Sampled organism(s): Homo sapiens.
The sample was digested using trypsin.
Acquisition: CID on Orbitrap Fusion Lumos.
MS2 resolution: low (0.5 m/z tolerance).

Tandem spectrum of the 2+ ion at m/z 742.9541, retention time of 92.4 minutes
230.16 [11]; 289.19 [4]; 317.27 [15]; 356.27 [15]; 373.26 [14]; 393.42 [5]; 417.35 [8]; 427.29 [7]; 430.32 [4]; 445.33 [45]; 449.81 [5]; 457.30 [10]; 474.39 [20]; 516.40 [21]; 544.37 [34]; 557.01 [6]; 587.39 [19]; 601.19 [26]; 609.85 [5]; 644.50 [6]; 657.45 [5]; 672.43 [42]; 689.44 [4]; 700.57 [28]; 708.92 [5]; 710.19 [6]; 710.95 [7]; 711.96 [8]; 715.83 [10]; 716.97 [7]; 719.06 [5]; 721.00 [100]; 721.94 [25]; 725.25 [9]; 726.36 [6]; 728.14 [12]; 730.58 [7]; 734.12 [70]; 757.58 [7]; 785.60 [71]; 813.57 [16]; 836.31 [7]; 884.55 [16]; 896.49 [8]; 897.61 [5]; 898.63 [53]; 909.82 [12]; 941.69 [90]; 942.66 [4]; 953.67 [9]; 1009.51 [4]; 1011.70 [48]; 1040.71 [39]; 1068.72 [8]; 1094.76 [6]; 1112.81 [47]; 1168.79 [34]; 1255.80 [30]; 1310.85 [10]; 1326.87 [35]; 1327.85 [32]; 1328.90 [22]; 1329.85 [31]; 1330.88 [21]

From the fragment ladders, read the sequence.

The precursor ion at m/z 742.9541 carries charge 2+, so its neutral mass is 1483.894 Da.

y-ion ladder, read starting at the C-terminus, from H2O plus a proton (19.018):
y? 373.26: +354.24 = a gap (residues unknown)
y? 474.39: +101.13 = T
y? 587.39: +113.00 = L/I
y? 700.57: +113.18 = L/I
y? 813.57: +113.00 = L/I
y? 884.55: +70.98 = A
y? 941.69: +57.14 = G
y? 1040.71: +99.02 = V
y? 1168.79: +128.08 = Q
From: last y ion; to: whole peptide (MH+); difference: 316.11 = S with the terminal +229.16

With a proton (1.007) as the starting point, the b ladder from the N-terminus reads:
b1 317.27: +316.26 = S with the terminal +229.16
b2 445.33: +128.06 = Q
b3 544.37: +99.04 = V
b? 672.43: +128.06 = a gap that fits Q, or A + G (order open)
b? 785.60: +113.17 = L/I
b? 898.63: +113.03 = L/I
b? 1011.70: +113.07 = L/I
b? 1112.81: +101.11 = T
b? 1310.85: +198.04 = a gap that fits P + T, or V + V (order open)
What is left from the last b ion to MH+ less water: 156.04 = R

The steps fix [TMT6plex]-SQVGALLLT<198.04>R, where a mass stands for residues that they leave open. L = Leu or Ile.

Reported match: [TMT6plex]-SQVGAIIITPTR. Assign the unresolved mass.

PT weighs 198.100, for the gap of 198.04.
Total: 1483.893 Da calculated, 1483.894 Da from the precursor.

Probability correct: 99%
Assignments: 941.69: y9 | 785.60: b6 | 734.12: precursor-H2O²⁺ | 898.63: b7 | 1011.70: b8 | 1112.81: b9 | 445.33: b2 | 672.43: b5 | 1040.71: y10 | 544.37: b3 | 1168.79: y11 | 700.57: y6 | 516.40: a3 | 474.39: y4 | 587.39: y5 | 813.57: y7 | 884.55: y8 | 317.27: b1 | 356.27: y3-NH3 | 373.26: y3 | 457.30: y4-NH3 | 1310.85: b11 | 417.35: a2 | 757.58: a6 | 427.29: b2-H2O | 644.50: a5 | 1094.76: b9-H2O | 289.19: a1 | 942.66: y9 M+1